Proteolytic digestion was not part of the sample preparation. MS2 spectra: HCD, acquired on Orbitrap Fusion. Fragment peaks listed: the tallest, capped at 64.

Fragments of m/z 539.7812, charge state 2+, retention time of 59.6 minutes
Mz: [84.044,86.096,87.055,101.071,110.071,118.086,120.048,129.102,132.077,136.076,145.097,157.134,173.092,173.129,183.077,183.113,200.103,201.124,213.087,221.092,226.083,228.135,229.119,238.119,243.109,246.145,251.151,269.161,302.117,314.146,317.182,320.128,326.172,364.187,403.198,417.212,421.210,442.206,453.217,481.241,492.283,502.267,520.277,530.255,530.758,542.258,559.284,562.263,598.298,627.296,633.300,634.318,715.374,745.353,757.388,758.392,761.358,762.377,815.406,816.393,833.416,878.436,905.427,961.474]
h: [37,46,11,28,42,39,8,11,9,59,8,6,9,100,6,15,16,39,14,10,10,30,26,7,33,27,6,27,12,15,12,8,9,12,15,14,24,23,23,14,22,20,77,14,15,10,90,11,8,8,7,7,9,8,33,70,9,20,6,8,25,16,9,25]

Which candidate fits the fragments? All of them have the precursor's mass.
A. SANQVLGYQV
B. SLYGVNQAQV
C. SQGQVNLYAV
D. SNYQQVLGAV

(B)
Matched b and y ions per candidate: 4 for A, 14 for B, 2 for C and 4 for D.

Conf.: confident
What each peak is: imm(Q-NH3) (84.044) | imm(L/I) (86.096) | imm(N) (87.055) | imm(Q) (101.071) | y1+ (118.086) | imm(Y) (136.076) | a2+ (173.129) | b2-H2O+ (183.113) | internal-QA (200.103) | b2+ (201.124) | internal-YG (221.092) | y2-H2O+ (228.135) | y2-NH3+ (229.119) | internal-NQ (243.109) | y2+ (246.145) | internal-NQA (314.146) | y3+ (317.182) | b3+ (364.187) | b4-H2O+ (403.198) | b4+ (421.210) | internal-NQAQ (442.206) | a5+ (492.283) | b5-H2O+ (502.267) | b5+ (520.277) | y5-NH3+ (542.258) | y5+ (559.284) | b6+ (634.318) | y7+ (715.374) | b7-NH3+ (745.353) | b7+ (762.377) | b8-H2O+ (815.406) | b8-NH3+ (816.393) | b8+ (833.416) | y8+ (878.436) | b9+ (961.474)